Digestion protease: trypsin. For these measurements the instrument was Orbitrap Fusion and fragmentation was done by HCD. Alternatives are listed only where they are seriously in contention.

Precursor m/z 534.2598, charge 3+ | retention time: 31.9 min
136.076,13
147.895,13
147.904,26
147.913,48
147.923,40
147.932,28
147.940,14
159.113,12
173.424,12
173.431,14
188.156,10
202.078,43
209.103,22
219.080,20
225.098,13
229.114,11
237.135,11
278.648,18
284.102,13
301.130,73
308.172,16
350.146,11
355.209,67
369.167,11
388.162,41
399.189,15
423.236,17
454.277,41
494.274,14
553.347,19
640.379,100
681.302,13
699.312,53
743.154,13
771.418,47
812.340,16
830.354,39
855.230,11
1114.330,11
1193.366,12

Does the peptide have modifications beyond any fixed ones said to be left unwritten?
None.

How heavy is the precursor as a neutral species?
Neutral mass: 1599.758 Da; formula: (m/z − 1.00728) × 3.

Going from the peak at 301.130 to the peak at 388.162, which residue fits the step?
Peak-to-peak difference 87.032; matches serine (S), residue mass 87.032.

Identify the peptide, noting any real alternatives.
YHSPVDMMSVVHAK
Match probability: 99%

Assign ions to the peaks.
136.076 Imm-Y, 209.103 internal HA, 219.080 internal MS, 225.098 internal HS, 237.135 internal VH, 301.130 b2, 308.172 internal VHA, 355.209 y3, 388.162 b3, 399.189 internal SPVD, 423.236 internal SVVH, 454.277 y4, 553.347 y5, 640.379 y6, 681.302 b6-H2O, 699.312 b6, 771.418 y7, 812.340 b7-H2O, 830.354 b7

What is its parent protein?
Nebulin isoform X1 (LOC100194727, A0ABM3DPL0, Salmo salar), residues 872 to 885.

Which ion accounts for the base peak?
The peak at m/z 640.379 is the ion y6, which here means the last 6 residues (SVVHAK), charge 1+.

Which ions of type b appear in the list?
b2, b3, b6 and b7.

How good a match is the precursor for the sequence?
The mass error is +2.4 ppm, as the calculated m/z is 534.2585.